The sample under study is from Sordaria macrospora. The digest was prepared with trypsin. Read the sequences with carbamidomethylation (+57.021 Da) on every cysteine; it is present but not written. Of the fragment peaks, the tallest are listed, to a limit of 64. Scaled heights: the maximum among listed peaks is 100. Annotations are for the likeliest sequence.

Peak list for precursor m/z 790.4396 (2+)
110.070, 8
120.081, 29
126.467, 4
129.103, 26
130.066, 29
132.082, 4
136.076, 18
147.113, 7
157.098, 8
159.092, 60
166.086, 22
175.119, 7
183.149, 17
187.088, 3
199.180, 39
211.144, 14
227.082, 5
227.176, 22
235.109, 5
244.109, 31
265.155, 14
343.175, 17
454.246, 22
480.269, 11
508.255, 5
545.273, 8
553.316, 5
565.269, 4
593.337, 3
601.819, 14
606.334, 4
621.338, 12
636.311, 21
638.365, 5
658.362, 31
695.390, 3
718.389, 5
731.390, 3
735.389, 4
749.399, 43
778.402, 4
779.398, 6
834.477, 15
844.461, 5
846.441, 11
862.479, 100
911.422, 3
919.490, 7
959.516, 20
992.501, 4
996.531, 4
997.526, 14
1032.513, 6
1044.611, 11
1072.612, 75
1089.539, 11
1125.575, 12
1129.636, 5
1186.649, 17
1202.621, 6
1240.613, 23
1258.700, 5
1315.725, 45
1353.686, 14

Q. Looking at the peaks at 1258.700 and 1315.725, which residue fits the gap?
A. They sit 57.025 apart, and that matches glycine (G) (residue mass 57.021).

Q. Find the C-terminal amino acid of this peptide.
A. Phenylalanine, i.e. F.

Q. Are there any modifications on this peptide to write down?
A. No, none to report.

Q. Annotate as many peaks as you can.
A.
166.086	y1 +F
265.155	y2 +V
508.255	y4 +WG
718.389	y6 +PI
1353.686	y12
227.176	b2 +II
621.338	b6
749.399	b7 +Q
862.479	b8 +L
959.516	b9 +P
480.269	b9^2
1072.612	b10 +I
1258.700	b11 +W
1315.725	b12 +G
658.362	b12^2
731.390	b7-H2O
844.461	b8-H2O
199.180	a2
593.337	a6
129.103	GV-CO internal
157.098	GV internal
183.149	LP-CO internal
211.144	LP internal
244.109	WG internal
343.175	WGV internal
454.246	PIWG internal
553.316	PIWGV internal
110.070	imm. H
120.081	imm. F
159.092	imm. W

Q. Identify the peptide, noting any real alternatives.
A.
1. IIAGEHQLPIWGVF 99%

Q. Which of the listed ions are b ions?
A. b2, b6, b7, b8, b9, b10, b11 and b12.

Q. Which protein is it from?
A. NmrA-like domain-containing protein (SMACR_07756, A0A8S8ZQV8), residues 85 to 98.

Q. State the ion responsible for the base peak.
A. m/z 862.479 = b8; the first 8 residues (IIAGEHQL), charge 1+.